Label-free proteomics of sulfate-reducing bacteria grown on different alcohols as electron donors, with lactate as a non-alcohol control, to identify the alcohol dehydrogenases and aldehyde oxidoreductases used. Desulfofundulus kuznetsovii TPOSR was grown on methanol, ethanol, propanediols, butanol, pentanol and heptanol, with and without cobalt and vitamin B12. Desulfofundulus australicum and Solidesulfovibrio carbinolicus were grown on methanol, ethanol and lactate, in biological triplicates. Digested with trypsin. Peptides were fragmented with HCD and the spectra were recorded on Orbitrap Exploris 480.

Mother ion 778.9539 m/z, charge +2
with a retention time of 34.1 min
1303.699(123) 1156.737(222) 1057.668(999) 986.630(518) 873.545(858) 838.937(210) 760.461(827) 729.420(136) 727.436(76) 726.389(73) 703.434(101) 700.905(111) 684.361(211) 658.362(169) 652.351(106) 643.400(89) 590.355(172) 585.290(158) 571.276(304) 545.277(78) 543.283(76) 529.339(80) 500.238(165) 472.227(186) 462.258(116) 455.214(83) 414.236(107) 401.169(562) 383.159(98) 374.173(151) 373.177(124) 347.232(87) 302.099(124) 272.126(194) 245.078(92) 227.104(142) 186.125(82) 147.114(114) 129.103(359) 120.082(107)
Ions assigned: y1 147.11 | y3 347.23 | y4 462.26 | y5 590.36 | y6 703.43 | y7 760.46 | y8 873.55 | y9 986.63 | y10 1057.67 | y10 2+ 529.34 | y11 1156.74 | y12 2+ 643.40 | y13 2+ 700.91 | y14 2+ 729.42 | b3 272.13 | b4 401.17 | b5 500.24 | b6 571.28 | b7 684.36 | b4-H2O 383.16 | a2 129.10 | a4 373.18 | a6 543.28 | int DE 245.08 | int GDE 302.10 | int GIKD 414.24
Leading candidate: VGDEVAIIGIKDTVK (prob. 99%)
Molecular formula: C69H121N17O23
Monoisotopic mass: 1555.8821 Da
Error: +7.1 ppm
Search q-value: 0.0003
Precursor neutral mass: 1555.893 Da
Termini: one end was not made by the enzyme
Order not fixed by the main ion series: T13-V14